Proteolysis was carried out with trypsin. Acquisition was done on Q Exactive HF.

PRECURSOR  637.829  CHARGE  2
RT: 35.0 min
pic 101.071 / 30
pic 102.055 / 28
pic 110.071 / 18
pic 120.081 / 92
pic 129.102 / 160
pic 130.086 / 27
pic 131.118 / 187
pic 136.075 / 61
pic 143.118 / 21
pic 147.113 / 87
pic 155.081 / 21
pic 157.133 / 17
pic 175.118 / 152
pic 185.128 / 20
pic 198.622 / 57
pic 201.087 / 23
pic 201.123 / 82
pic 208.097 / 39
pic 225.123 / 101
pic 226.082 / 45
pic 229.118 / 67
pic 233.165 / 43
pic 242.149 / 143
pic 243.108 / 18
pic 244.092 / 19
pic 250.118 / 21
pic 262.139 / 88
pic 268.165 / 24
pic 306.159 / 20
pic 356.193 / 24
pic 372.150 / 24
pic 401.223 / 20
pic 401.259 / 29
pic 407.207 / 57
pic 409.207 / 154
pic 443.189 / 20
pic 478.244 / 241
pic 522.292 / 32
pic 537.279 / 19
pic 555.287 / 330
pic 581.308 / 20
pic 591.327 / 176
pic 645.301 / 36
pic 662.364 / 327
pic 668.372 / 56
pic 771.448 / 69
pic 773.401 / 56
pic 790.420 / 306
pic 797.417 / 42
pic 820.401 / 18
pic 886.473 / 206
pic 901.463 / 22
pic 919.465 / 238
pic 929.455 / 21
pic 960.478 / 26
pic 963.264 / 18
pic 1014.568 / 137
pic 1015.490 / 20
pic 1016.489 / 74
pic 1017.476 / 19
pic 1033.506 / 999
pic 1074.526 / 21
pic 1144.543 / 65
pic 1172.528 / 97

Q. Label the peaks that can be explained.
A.
101.071  Q immonium
102.055  E immonium
157.133  int(AI-28)
175.118  y1
185.128  int(AI)
225.123  b2-17
226.082  int(NE-18)
242.149  b2
243.108  int(QN)
244.092  int(NE)
306.159  y2
356.193  b3
372.150  int(QNE)
407.207  y3
443.189  int(NEQA)
478.244  y4
591.327  y5
662.364  y6
773.401  y7-17
790.420  y7
797.417  b7
919.465  y8
1015.490  y9-18
1016.489  y9-17
1033.506  y9
1144.543  y10-17

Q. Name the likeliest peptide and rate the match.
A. LQNEQAIATMR (99%)
Likely interfering peptide: AENYEIPPADR/2 at m/z 637.80, with b2 201.087, y5 555.287, y6 668.372, y8 960.478, y9 1074.526